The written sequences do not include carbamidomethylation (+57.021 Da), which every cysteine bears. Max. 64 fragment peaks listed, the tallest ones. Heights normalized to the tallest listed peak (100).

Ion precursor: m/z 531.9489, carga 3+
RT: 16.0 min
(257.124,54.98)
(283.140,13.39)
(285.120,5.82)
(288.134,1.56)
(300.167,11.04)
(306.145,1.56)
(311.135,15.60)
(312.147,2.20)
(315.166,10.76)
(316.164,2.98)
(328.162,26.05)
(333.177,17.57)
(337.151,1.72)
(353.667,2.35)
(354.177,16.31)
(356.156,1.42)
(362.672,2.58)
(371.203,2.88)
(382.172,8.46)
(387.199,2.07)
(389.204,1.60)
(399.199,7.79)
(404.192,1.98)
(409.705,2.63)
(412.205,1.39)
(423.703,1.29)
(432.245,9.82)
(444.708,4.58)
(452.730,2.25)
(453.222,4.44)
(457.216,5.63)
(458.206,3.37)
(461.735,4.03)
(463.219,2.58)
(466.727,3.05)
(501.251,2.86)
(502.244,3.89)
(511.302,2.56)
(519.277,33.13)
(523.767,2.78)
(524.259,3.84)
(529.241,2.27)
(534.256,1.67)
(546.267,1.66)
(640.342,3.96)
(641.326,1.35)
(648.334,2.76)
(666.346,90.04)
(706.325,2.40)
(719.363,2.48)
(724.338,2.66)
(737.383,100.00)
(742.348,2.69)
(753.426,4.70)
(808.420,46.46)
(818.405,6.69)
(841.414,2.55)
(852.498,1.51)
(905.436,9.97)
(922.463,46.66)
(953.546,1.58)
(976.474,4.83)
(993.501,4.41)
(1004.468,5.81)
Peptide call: RGENPSTVLEGVHAK
Chance of being right: 90%
Elemental formula: C67H112N22O23; Explained intensity: 6%; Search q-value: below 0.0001; Protein: Heavy metal efflux pump, CzcA family (MXAN_7437, Q1CVN1); Order not fixed by the main ion series: G2-N4, P5-S6, G11-K15
Identified fragments:
| m/z | ion |
|---|---|
| 511.302 | y5 |
| 640.342 | y6 |
| 753.426 | y7 |
| 852.498 | y8 |
| 953.546 | y9 |
| 719.363 | y14++ |
| 457.216 | b4 |
| 742.348 | b7 |
| 841.414 | b8 |
| 312.147 | b6-H2O++ |
| 724.338 | b7-H2O |
| 362.672 | b7-H2O++ |
| 412.205 | b8-H2O++ |
Looks chimeric with: AANAAFSVEGK, 2+, precursor 532.77. Ions: b3 257.124, b4 328.162, y3 333.177, b5 399.199, y4 432.245, y5 519.277, b6 546.267, y6 666.346, y7 737.383, y8 808.420, y9 922.463, y10 993.501

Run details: The material is from Myxococcus xanthus DK 1622. Sample conditions: strain: DK1622 background; material: cells. The proteins were cleaved with trypsin. For these measurements the instrument was Orbitrap Exploris 480 and fragmentation was done by HCD.